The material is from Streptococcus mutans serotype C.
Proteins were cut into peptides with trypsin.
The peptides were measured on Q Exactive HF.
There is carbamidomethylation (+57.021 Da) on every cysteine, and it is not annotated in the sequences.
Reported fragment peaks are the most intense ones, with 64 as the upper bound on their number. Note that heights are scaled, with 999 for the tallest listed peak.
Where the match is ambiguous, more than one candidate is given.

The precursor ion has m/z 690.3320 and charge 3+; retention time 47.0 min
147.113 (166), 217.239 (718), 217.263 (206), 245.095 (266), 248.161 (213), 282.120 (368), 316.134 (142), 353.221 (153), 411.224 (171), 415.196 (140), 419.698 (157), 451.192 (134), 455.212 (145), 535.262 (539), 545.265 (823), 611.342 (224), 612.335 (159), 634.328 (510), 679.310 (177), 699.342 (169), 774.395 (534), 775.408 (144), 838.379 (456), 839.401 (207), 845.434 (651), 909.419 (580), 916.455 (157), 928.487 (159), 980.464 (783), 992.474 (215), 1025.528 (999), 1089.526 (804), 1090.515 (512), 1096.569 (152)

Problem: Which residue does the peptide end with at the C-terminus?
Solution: K = lysine.

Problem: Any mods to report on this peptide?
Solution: Yes: oxidation on M8 and oxidation on M13.

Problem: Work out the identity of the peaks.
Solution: 1025.528 = y9-CH4SO+; 545.265 = y9++; 1089.526 = y9+; 980.464 = b11+; 845.434 = y7+; 909.419 = b10+; 535.262 = b6+; 774.395 = y6+; 634.328 = b7+; 838.379 = b9+; 282.120 = b3+; 245.095 = int(PM[Oxidation]); 611.342 = y5+; 992.474 = y8+; 248.161 = y2+; 679.310 = int(PM[Oxidation]AYSL); 411.224 = y3+; 147.113 = y1+; 419.698 = b9++; 353.221 = int(PGVV); 1096.569 = y10-CH4SO+; 455.212 = b10++; 316.134 = int(APM[Oxidation])

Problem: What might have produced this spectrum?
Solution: {"SGHPGVVM[Oxidation]GAAPM[Oxidation]AYSLYTK": 0.99}

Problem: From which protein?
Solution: Transketolase (tkt, A0AAX1K0X2), residues 22 to 41.